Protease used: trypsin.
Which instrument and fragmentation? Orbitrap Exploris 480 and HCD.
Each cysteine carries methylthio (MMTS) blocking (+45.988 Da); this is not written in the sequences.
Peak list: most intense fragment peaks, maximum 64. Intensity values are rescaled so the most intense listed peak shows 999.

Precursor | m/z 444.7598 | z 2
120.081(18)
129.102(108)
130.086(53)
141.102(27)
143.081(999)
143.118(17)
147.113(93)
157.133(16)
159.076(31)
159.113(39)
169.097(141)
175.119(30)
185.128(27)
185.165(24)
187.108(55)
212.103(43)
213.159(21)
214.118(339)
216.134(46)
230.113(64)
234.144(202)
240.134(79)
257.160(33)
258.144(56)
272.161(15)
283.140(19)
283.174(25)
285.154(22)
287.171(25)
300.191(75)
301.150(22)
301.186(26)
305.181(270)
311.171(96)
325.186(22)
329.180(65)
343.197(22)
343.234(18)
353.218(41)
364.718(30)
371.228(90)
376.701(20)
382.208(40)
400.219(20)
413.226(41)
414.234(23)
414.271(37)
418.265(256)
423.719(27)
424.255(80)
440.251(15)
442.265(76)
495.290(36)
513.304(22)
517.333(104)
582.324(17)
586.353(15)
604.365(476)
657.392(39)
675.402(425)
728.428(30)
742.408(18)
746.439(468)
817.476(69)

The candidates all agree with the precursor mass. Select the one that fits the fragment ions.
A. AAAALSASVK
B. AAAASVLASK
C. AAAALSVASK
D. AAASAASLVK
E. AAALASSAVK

The answer is B. Tally of matched b and y ions: 9 for A, 13 for B, 11 for C, 9 for D and 7 for E.

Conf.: 0.99
Peaks accounted for:
y1-H2O: 129.10
y1-NH3: 130.09
b2: 143.08
y1: 147.11
internal-LA-CO: 157.13
internal-AS: 159.08
internal-SV-CO: 159.11
internal-SV-H2O: 169.10
internal-LA: 185.13
internal-VL-CO: 185.17
internal-SV: 187.11
internal-AAS-H2O: 212.10
internal-VL: 213.16
b3: 214.12
y2-H2O: 216.13
internal-AAS: 230.11
y2: 234.14
internal-ASV-H2O: 240.13
a4: 257.16
internal-ASV: 258.14
internal-LAS: 272.16
b4: 285.15
y3-H2O: 287.17
internal-SVL: 300.19
internal-AAAS: 301.15
y3: 305.18
internal-AASV: 329.18
y8-H2O²⁺: 364.72
internal-ASVL: 371.23
y4: 418.27
y5: 517.33
y6-H2O: 586.35
y6: 604.37
y7-H2O: 657.39
y7: 675.40
y8-H2O: 728.43
b9: 742.41
y8: 746.44
y9: 817.48